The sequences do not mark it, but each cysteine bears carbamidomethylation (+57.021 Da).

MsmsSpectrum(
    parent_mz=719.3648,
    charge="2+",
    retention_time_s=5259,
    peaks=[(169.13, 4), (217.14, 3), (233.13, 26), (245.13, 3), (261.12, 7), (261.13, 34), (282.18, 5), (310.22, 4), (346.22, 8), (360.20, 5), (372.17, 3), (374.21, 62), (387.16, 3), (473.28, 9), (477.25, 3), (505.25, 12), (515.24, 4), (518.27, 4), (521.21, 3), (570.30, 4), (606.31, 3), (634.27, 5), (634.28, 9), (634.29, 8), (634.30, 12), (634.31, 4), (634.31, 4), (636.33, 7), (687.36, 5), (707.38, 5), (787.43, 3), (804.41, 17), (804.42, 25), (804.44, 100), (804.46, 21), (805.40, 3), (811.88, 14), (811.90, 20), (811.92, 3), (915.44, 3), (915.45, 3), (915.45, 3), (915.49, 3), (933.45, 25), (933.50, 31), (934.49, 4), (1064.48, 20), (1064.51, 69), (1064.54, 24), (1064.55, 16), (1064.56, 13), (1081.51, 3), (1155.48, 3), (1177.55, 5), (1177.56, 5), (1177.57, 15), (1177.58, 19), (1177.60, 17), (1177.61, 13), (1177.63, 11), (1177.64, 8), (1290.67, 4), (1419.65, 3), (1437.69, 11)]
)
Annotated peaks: y3 360.20 | y4 473.28 | y6 707.38 | y7 804.44 | y8 933.50 | y9 1064.51 | y10 1177.60 | y11 1290.67 | b2 261.13 | b3 374.21 | b4 505.25 | b5 634.30 | y8-H2O 915.45 | a2 233.13 | a3 346.22 | a4 477.25 | parent-CH4SO++ 687.36 | internal-LM 245.13
Proposed sequence: M(ox)LLMEPAYINAR
Probability correct: 99%
PTMs: oxidation on M1
Formula: C63H104N16O18S2
Precursor mass error: -0.4 ppm
Protein match: Annexin (D915_000997, A0A4E0S3V8)
Observed mass: 1436.715 Da
Stretches of unproven order: A7-Y8, N10-R12

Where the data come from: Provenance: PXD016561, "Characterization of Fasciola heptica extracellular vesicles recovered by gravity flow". The specimen is from Fasciola hepatica. Extracellular vesicles from 5 h adult worm excretory-secretory culture, concentrated by gravity flow dialysis (1000 kDa) and 0.2 µm filtered; in-solution trypsin digestion, C18 stage tip, nanoLC-ESI-MS/MS on Orbitrap Fusion, Mascot/Scaffold search. Sample conditions: material: extracellular vesicles from excretory-secretory products; time: adult stage, 5 h culture; extract: gravity flow dialysis isolation. The sample was digested using trypsin.